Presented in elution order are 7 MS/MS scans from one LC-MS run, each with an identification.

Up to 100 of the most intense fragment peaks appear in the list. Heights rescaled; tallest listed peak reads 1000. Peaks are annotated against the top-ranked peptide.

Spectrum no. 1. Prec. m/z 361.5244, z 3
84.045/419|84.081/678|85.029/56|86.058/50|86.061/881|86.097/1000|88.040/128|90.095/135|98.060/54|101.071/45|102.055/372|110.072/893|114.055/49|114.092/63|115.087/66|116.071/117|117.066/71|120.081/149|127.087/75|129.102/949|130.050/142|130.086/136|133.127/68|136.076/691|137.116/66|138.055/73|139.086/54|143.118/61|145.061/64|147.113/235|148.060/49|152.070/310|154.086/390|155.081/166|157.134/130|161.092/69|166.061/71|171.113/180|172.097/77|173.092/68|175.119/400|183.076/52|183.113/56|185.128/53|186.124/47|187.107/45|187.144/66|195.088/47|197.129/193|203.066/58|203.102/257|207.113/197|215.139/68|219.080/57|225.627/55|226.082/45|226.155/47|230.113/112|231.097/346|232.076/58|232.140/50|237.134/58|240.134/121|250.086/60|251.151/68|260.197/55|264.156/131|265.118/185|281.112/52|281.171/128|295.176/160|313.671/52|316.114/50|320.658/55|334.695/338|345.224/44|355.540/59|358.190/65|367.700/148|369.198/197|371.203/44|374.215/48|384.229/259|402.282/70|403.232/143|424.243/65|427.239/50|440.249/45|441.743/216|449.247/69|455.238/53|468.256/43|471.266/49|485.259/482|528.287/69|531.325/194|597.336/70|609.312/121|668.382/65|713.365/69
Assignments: 147.113 is y1 +K; 402.282 is y3 +VR; 531.325 is y4 +E; 668.382 is y5 +H; 334.695 is y5²⁺; 384.229 is y6²⁺ +V; 441.743 is y7²⁺ +D; 485.259 is y8²⁺ +S; 114.055 is b1 +[Acetyl]-A; 316.114 is b3 +SD; 129.102 is y1-H2O; 130.086 is y1-NH3; 183.076 is b2-H2O; 86.061 is a1; 173.092 is a2; 84.045 is immonium E-H2O; 84.081 is immonium K-NH3; 88.040 is immonium D; 102.055 is immonium E; 110.072 is immonium H
Sequences that fit:
1) [Acetyl]-ASDVHEVRK (near certain)
Mods: acetylation on the N-terminus | Molecular formula: C45H75N15O16 | From protein: Pyruvate kinase PKM (PKM, P14618) | Location: 248-256 | Observed mass: 1081.551 Da

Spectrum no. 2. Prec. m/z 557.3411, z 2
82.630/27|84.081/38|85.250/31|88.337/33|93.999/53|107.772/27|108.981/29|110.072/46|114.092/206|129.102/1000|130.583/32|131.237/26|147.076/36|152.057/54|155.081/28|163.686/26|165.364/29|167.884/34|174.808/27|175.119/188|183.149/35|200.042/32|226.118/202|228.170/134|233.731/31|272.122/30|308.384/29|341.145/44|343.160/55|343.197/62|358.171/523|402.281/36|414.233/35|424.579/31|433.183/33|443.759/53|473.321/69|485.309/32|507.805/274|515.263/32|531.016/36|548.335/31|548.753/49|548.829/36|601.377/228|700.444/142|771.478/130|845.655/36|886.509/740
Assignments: 175.119 is y1 +R; 402.281 is y3 +VK; 473.321 is y4 +A; 601.377 is y5 +Q; 700.444 is y6 +V; 771.478 is y7 +A; 886.509 is y8 +D; 443.759 is y8²⁺; 507.805 is y9²⁺ +K; 228.170 is b2 +VK; 343.197 is b3 +D; 414.233 is b4 +A; 548.335 is precursor-H2O²⁺; 548.829 is precursor-NH3²⁺; 84.081 is immonium K-NH3
Sequences that fit:
1) VKDAVQAVKR (near certain)
Mods: none | Molecular formula: C48H88N16O14 | From protein: Protein odr-4 homolog (ODR4, Q5SWX8) | Location: 298-307 | Observed mass: 1112.668 Da

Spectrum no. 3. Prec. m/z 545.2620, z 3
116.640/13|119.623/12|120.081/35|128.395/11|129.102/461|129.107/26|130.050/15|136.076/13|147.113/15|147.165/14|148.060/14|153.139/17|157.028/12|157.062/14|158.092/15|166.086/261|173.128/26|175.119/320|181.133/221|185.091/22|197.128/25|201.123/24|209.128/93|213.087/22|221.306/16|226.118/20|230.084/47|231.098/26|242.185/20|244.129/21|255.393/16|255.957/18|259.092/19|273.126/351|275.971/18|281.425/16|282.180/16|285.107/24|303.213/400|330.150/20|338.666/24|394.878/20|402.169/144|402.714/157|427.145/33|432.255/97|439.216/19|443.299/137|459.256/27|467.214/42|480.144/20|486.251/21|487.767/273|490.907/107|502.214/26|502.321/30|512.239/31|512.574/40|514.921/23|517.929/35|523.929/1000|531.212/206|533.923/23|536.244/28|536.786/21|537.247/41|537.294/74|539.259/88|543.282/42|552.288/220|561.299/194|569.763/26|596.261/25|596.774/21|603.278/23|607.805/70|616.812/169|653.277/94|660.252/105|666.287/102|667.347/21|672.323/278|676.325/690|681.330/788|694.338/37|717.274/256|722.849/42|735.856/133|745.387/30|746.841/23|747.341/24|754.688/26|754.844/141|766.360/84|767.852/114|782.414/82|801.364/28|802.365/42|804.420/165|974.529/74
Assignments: 175.119 is y1 +R; 303.213 is y2 +K; 432.255 is y3 +E; 561.299 is y4 +E; 676.325 is y5 +D; 338.666 is y5²⁺; 804.420 is y6 +K; 402.714 is y6²⁺; 459.256 is y7²⁺ +L; 974.529 is y8 +G; 487.767 is y8²⁺; 552.288 is y9²⁺ +E; 616.812 is y10²⁺ +E; 681.330 is y11²⁺ +E; 273.126 is b2 +[Acetyl]-VM; 402.169 is b3 +E; 531.212 is b4 +E; 660.252 is b5 +E; 717.274 is b6 +G; 537.247 is b9²⁺ +LKD; 666.287 is b11²⁺ +EE; 158.092 is y1-NH3; 543.282 is y4-H2O; 330.150 is y5-NH3²⁺; 607.805 is y10-H2O²⁺; 672.323 is y11-H2O²⁺; 539.259 is precursor-H2O³⁺; 231.098 is EE-CO internal; 242.185 is LK internal; 244.129 is KD internal; 259.092 is EE internal; 502.214 is KDEE internal
Sequences that fit:
1) [Acetyl]-VMEEEGLKDEEKR (near certain)
Mods: acetylation on the N-terminus | Molecular formula: C67H112N18O27S | From protein: Serine/threonine-protein kinase 38 (STK38, Q15208) | Location: 51-63 | Observed mass: 1632.764 Da

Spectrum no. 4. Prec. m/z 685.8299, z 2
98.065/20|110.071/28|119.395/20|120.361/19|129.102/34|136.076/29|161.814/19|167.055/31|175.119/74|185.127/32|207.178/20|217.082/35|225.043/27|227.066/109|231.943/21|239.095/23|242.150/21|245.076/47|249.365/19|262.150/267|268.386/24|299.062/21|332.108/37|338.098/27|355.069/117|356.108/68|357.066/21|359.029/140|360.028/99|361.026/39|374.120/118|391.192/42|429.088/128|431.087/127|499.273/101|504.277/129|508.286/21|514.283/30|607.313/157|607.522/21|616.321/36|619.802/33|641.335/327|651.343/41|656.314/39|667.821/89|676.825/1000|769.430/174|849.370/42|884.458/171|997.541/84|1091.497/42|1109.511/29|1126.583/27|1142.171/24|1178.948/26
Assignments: 175.119 is y1 +R; 262.150 is y2 +S; 391.192 is y3 +E; 504.277 is y4 +L; 641.335 is y5 +H; 769.430 is y6 +K; 884.458 is y7 +D; 997.541 is y8 +L; 499.273 is y8²⁺; 1126.583 is y9 +E; 607.313 is y10²⁺ +S; 245.076 is b2 +[Acetyl]-DS; 374.120 is b3 +E; 1109.511 is b9; 227.066 is b2-H2O; 356.108 is b3-H2O; 849.370 is b7-H2O; 1091.497 is b9-H2O; 217.082 is a2; 676.825 is precursor-H2O²⁺; 508.286 is KHLE internal; 110.071 is immonium H
Sequences that fit:
1) [Acetyl]-DSELDKHLESR (near certain)
Mods: acetylation on the N-terminus | Molecular formula: C56H91N17O23 | From protein: Protein phosphatase 1B (PPM1B, O75688) | Location: 309-319 | Observed mass: 1369.645 Da

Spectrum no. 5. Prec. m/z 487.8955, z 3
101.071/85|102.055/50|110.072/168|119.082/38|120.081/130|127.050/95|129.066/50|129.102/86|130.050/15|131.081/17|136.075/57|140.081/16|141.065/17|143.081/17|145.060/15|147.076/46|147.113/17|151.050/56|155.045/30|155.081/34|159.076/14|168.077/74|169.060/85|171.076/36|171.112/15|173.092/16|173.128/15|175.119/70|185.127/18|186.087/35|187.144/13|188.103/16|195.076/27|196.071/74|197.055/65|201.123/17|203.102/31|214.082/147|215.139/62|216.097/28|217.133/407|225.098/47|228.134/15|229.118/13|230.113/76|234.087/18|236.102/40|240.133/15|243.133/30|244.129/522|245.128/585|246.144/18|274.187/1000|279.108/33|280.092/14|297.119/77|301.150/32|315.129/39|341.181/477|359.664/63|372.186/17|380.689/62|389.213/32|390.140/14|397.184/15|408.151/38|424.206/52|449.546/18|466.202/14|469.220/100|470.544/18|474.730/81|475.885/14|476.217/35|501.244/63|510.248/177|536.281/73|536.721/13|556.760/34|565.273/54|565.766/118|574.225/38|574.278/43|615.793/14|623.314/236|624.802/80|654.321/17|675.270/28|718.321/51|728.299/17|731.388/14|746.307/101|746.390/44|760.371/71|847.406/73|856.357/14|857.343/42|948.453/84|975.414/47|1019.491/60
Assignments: 175.119 is y1 +R; 274.187 is y2 +V; 389.213 is y3 +D; 536.281 is y4 +F; 623.314 is y5 +S; 760.371 is y6 +H; 380.689 is y6²⁺; 847.406 is y7 +S; 424.206 is y7²⁺; 948.453 is y8 +T; 474.730 is y8²⁺; 1019.491 is y9 +A; 510.248 is y9²⁺; 574.278 is y10²⁺ +Q; 624.802 is y11²⁺ +T; 214.082 is b2 +[Acetyl]-GN; 315.129 is b3 +T; 372.186 is y3-NH3; 501.244 is y9-H2O²⁺; 565.273 is y10-H2O²⁺; 565.766 is y10-NH3²⁺; 615.793 is y11-H2O²⁺; 196.071 is b2-H2O; 197.055 is b2-NH3; 297.119 is b3-H2O; 186.087 is a2; 155.081 is AT-H2O internal; 173.092 is AT internal; 188.103 is NT-CO internal; 216.097 is NT internal; 225.098 is SH internal; 230.113 is TQ internal; 301.150 is TQA internal; 397.184 is ATSH internal; 101.071 is immonium Q; 110.072 is immonium H; 120.081 is immonium F
Sequences that fit:
1) [Acetyl]-GNTQATSHSFDVR (near certain)
Mods: acetylation on the N-terminus | Molecular formula: C60H92N20O23 | From protein: Protein odr-4 homolog (ODR4, Q5SWX8) | Location: 243-255 | Observed mass: 1460.665 Da

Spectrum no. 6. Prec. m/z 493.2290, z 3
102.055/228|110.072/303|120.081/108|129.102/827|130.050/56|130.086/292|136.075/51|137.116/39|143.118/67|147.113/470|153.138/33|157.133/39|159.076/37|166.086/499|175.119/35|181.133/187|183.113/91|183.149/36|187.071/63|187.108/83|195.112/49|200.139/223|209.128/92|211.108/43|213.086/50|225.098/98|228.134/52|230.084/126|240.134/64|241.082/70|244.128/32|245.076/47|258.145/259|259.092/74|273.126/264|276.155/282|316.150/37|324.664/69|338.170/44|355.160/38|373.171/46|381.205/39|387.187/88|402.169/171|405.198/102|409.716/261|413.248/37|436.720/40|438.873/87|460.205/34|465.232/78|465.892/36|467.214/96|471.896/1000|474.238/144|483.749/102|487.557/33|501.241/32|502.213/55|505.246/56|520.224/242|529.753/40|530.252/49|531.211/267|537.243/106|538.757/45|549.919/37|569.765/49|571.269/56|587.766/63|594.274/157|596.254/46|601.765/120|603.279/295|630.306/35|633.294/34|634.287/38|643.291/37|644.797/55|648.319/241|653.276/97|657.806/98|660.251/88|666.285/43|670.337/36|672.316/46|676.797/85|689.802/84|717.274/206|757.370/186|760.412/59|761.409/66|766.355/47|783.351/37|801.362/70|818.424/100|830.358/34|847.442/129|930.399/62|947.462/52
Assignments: 147.113 is y1 +K; 276.155 is y2 +E; 405.198 is y3 +E; 520.224 is y4 +D; 648.319 is y5 +K; 324.664 is y5²⁺; 761.409 is y6 +L; 381.205 is y6²⁺; 818.424 is y7 +G; 409.716 is y7²⁺; 947.462 is y8 +E; 474.238 is y8²⁺; 538.757 is y9²⁺ +E; 603.279 is y10²⁺ +E; 273.126 is b2 +[Acetyl]-VM; 402.169 is b3 +E; 531.211 is b4 +E; 660.251 is b5 +E; 717.274 is b6 +G; 830.358 is b7 +L; 537.243 is b9²⁺ +KD; 601.765 is b10²⁺ +E; 666.285 is b11²⁺ +E; 129.102 is y1-H2O; 130.086 is y1-NH3; 258.145 is y2-H2O; 387.187 is y3-H2O; 502.213 is y4-H2O; 630.306 is y5-H2O; 316.150 is y5-NH3²⁺; 465.232 is y8-H2O²⁺; 529.753 is y9-H2O²⁺; 594.274 is y10-H2O²⁺; 487.557 is precursor-NH3³⁺; 159.076 is EG-CO internal; 187.071 is EG internal; 241.082 is EE-H2O internal; 244.128 is KD internal; 245.076 is DE internal; 259.092 is EE internal; 355.160 is KDE-H2O internal; 373.171 is KDE internal; 102.055 is immonium E; 530.252 is y9-H2O²⁺ 13C
Sequences that fit:
1) [Acetyl]-VMEEEGLKDEEK (near certain)
Mods: acetylation on the N-terminus | Molecular formula: C61H100N14O26S | From protein: Serine/threonine-protein kinase 38 (STK38, Q15208) | Location: 51-62 | Observed mass: 1476.665 Da

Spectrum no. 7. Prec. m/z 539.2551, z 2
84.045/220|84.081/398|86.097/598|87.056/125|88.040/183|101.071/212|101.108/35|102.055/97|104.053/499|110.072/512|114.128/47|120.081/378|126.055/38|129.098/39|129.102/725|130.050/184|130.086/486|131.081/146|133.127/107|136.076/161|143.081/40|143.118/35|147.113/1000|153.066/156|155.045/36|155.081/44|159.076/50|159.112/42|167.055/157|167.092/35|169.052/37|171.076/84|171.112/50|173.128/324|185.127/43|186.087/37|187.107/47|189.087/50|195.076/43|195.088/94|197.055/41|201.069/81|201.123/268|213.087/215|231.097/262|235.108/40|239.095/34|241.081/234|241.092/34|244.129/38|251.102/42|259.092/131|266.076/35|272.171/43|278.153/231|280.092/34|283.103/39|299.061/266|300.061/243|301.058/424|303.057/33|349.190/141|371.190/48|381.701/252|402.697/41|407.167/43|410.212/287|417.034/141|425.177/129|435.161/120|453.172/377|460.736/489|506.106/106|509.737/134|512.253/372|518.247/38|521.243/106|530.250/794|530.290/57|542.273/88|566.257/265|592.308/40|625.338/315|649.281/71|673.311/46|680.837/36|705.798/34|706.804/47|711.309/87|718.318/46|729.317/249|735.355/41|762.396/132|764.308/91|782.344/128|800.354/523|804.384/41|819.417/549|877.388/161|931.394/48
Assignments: 147.113 is y1 +K; 278.153 is y2 +M; 349.190 is y3 +A; 512.253 is y4 +Y; 625.338 is y5 +I; 762.396 is y6 +H; 381.701 is y6²⁺; 819.417 is y7 +G; 410.212 is y7²⁺; 460.736 is y8²⁺ +T; 259.092 is b2 +[Acetyl]-DT; 453.172 is b4 +GH; 566.257 is b5 +I; 729.317 is b6 +Y; 800.354 is b7 +A; 931.394 is b8 +M; 129.102 is y1-H2O; 130.086 is y1-NH3; 241.081 is b2-H2O; 435.161 is b4-H2O; 711.309 is b6-H2O; 782.344 is b7-H2O; 130.050 is a1; 231.097 is a2; 425.177 is a4; 530.250 is precursor-H2O²⁺; 131.081 is TG-CO internal; 159.076 is TG internal; 167.092 is GH-CO internal; 195.088 is GH internal; 235.108 is YA internal; 84.081 is immonium K-NH3; 86.097 is immonium L/I; 88.040 is immonium D; 101.108 is immonium K; 104.053 is immonium M; 110.072 is immonium H; 136.076 is immonium Y
Sequences that fit:
1) [Acetyl]-DTGHIYAMK (near certain)
Mods: acetylation on the N-terminus | Molecular formula: C47H72N12O15S | From protein: Serine/threonine-protein kinase 38-like (STK38L, Q9Y2H1) | Location: 111-119 | Observed mass: 1076.496 Da

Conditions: The sample is from Homo sapiens. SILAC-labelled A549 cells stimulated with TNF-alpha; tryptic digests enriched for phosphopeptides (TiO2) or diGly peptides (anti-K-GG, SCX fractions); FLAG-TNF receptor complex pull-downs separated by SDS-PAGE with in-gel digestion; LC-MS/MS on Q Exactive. Recorded for this sample: strain: A549; material: cells; treatment: TNF-alpha; extract: FLAG-TNF receptor complex pull-down, in-gel digestion; method: SILAC labelling; fraction: 5. Enzyme: trypsin. The technique used to fragment the peptides was HCD.